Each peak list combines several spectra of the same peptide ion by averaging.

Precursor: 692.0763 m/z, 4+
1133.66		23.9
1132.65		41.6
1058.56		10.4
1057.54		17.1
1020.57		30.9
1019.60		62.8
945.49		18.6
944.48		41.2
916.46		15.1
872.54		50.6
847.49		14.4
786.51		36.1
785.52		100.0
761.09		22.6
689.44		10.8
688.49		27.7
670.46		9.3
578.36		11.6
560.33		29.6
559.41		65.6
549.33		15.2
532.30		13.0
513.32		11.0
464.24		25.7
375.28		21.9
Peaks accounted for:
- 375.28: y3 +LSR
- 559.41: y5 +SP
- 688.49: y6 +E
- 785.52: y7 +P
- 872.54: y8 +S
- 1019.60: y9 +F
- 1132.65: y10 +L
- 464.24: b4
- 761.09: b13²⁺
- 670.46: y6-H2O
- 549.33: a5
- 560.33: y5 13C
- 689.44: y6 13C
- 786.51: y7 13C
- 1020.57: y9 13C
- 1133.66: y10 13C
Possible peptides: {"SDM[+15.9949]NIPEDVHDNHILFSPESPLSR": 0.90}
PTMs: oxidation on M3
Explained intensity: 79%
Bond coverage: 9 of 23
Residues whose order the peaks leave open: S1-N4, I5-H13, S20-P21, L22-R24

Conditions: The sample analysed here came from Zea mays. The data were collected using HCD fragmentation. MS2 resolution: low (0.5 m/z tolerance).